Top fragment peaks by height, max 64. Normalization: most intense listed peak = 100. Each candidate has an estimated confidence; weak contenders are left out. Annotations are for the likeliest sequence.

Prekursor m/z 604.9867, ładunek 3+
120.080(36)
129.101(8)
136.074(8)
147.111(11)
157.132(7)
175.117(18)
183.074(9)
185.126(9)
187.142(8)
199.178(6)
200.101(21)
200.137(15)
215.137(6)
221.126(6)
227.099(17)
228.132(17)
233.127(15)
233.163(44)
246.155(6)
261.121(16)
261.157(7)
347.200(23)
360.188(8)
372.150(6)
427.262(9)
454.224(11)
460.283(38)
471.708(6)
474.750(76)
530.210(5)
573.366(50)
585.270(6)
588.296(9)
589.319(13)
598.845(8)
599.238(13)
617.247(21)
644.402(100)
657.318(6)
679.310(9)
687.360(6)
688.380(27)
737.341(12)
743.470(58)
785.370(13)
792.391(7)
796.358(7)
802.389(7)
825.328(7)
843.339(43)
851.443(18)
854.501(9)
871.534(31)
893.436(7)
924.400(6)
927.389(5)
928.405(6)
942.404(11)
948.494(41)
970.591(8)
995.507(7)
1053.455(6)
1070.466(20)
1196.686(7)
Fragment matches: 644.402: y6 | 743.470: y7 | 573.366: y5 | 843.339: b9 | 460.283: y4 | 871.534: y8 | 347.200: y3 | 617.247: b7 | 200.101: b2 | 1070.466: b11 | 175.117: y1 | 228.132: int. VQ | 227.099: int. PE | 200.137: int. VQ-28 | 599.238: b7-18 | 454.224: int. PEVQ | 942.404: b10 | 427.262: y8-18^2+ | 185.126: int. AL | 854.501: y8-17 | 183.074: b2-17 | 598.845: y11^2+ | 187.142: int. LT-28 | 970.591: y9 | 825.328: b9-18 | 1196.686: y11 | 157.132: int. AL-28 | 372.150: b4 | 215.137: int. LT | 924.400: b10-18 | 246.155: y2 | 530.210: b6
First choice: AQGDTGSPEVQVALLTAR
Conf.: high, 99%
Molecular formula: C76H129N23O28 | Monoisotopic mass: 1811.9377 Da | Error: +0.3 ppm | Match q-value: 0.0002 | Precursor neutral mass: 1811.938 Da

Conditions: Protease for the digest: trypsin. Fragmentation by HCD; spectra measured on Orbitrap Exploris 480.